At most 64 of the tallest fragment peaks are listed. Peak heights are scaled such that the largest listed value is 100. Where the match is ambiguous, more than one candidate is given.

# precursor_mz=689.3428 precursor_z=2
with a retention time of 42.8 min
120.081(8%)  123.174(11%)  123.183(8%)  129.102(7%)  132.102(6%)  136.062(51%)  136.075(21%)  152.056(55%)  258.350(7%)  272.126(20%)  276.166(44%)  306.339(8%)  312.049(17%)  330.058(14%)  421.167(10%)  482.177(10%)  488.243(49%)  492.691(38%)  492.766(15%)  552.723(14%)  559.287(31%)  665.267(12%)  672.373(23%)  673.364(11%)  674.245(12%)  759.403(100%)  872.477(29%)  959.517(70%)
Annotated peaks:
- y2 +TR, 276.166
- y4 +PD, 488.243
- y5 +A, 559.287
- y6 +L, 672.373
- y7 +S, 759.403
- y8 +L, 872.477
- y9 +S, 959.517
- b3 +GDV, 272.126
Sequence: GDVM(ox)SLSLAPDTR (0.99)
Precursor mass error: +7.6 ppm
Explained intensity: 52%
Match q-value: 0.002
From protein: Guanine nucleotide-binding protein G(I)/G(S)/G(T) subunit beta-1 (GNB1, P62873)
Neutral mass: 1376.671 Da

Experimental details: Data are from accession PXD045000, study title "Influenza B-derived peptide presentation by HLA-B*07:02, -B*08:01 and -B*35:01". Organism of origin: Homo sapiens. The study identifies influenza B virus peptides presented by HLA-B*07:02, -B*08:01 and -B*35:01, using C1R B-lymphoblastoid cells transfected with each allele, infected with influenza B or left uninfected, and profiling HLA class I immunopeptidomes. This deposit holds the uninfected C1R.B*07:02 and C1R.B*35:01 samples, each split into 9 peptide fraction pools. Experimental condition: strain: C1R.B*35:01; material: B-lymphoblastoid cells; genotype: transfected with HLA-B*35:01; treatment: uninfected; extract: HLA class I peptides immunopurified with W6/32 antibody; fraction: pool 1. These are peptides measured without any protease digest. Run on Q Exactive.